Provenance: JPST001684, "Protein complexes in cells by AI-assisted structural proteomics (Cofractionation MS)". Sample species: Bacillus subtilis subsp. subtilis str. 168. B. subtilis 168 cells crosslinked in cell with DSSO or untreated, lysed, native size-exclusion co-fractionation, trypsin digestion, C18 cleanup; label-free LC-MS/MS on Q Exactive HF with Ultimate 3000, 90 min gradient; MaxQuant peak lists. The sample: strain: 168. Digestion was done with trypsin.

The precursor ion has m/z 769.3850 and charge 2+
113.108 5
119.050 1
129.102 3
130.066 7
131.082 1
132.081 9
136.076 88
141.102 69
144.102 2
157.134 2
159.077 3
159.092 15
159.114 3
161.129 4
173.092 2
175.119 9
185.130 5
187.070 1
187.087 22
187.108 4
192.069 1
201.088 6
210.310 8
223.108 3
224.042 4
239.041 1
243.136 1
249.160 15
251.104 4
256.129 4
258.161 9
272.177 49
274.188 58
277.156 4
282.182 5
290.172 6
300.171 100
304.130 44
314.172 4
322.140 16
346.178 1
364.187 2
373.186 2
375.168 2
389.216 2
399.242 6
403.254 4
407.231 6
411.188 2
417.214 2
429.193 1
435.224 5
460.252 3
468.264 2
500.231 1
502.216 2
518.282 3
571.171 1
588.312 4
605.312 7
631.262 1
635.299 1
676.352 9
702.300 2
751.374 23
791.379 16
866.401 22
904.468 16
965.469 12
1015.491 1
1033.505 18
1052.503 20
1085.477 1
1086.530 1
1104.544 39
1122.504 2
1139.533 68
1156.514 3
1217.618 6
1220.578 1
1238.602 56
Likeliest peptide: LWVSSVDYQADVR [almost certain, 99%]
Mods: none | Elemental formula: C69H104N18O22 | Error: -1.2 ppm | Explained intensity: 57% | Backbone bonds with an ion: 11 of 12 | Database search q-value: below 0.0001 | Protein's organism: Bacillus subtilis
What each peak is:
* 175.119 = y1
* 274.188 = y2
* 389.216 = y3
* 460.252 = y4
* 588.312 = y5
* 751.374 = y6
* 866.401 = y7
* 965.469 = y8
* 1052.503 = y9
* 1139.533 = y10
* 1238.602 = y11
* 300.171 = b2
* 399.242 = b3
* 1122.504 = y10-NH3
* 468.264 = b4-H2O
* 272.177 = a2
* 159.077 = int. AD-CO
* 159.114 = int. VS-CO
* 187.070 = int. AD
* 187.108 = int. VS
* 373.186 = int. WVS
* 136.076 = immonium Y
* 159.092 = immonium W